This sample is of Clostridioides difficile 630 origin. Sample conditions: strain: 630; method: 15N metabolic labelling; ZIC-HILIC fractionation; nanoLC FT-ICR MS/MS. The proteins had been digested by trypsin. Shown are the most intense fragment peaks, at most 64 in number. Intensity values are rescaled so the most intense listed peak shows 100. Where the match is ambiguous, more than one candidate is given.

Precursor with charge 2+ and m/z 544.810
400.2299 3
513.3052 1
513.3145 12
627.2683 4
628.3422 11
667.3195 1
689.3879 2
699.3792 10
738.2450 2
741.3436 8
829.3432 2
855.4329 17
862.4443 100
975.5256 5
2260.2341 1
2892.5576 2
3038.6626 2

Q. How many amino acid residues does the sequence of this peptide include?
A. 9 residues in total.

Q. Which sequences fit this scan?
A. {"ILYADIPQR": "very high, 99%"}

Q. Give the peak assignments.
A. y_7 862.44; y_4 513.31; y_5 628.34; y_6 699.38; y_8 975.53; y_3 400.23; b_6 689.39